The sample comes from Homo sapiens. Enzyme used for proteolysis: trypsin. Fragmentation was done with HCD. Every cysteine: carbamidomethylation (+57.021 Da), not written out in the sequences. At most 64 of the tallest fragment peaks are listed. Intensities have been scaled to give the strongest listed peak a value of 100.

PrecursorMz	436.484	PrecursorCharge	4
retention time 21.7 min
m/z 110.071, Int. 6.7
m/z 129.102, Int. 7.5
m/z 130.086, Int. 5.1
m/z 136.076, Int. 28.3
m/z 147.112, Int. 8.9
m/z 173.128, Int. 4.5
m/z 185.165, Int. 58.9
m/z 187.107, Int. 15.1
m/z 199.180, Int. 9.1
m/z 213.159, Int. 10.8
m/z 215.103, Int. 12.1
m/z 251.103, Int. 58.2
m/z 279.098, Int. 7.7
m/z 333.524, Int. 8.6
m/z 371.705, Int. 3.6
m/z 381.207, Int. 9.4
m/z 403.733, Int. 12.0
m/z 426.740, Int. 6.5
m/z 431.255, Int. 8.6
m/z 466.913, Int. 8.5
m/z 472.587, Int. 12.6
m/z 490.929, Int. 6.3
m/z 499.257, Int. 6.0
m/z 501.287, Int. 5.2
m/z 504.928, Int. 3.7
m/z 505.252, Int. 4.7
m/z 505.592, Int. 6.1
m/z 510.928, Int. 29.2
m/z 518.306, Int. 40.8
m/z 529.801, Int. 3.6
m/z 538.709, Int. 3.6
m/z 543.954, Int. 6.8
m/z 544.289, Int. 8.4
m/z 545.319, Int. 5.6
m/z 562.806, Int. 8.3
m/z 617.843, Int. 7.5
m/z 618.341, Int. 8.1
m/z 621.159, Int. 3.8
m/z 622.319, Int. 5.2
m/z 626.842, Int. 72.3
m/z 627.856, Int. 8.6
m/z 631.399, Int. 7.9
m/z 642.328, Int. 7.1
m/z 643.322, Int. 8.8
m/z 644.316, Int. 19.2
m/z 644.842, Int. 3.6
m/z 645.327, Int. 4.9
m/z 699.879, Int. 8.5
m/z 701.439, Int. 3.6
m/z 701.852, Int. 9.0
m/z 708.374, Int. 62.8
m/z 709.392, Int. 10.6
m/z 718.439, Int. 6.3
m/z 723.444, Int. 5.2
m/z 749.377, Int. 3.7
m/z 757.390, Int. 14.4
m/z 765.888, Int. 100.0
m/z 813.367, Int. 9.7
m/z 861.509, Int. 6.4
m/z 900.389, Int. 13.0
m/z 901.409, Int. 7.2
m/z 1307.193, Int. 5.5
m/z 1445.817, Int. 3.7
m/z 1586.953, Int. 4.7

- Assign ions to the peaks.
  y1 (147.112) | y4 (518.306) | y5 (631.399) | y9++ (545.319) | y10++ (626.842) | y11++ (708.374) | y11+++ (472.587) | y12++ (765.888) | y12+++ (510.928) | y13+++ (543.954) | b2 (213.159) | y1-H2O (129.102) | y1-NH3 (130.086) | y4-NH3 (501.287) | y10-H2O++ (617.843) | a2 (185.165) | int. VD-CO (187.107) | int. VD (215.103) | int. DY-CO (251.103) | int. DY (279.098) | Y immonium (136.076) | y13+++ isotope (544.289) | y10-H2O++ isotope (618.341)

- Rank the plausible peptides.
  LVDYYRTNSISRQK
Chance of being right: 99%

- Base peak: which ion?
  That's y12++ at m/z 765.888, in other words the last 12 residues (DYYRTNSISRQK), charge 2+.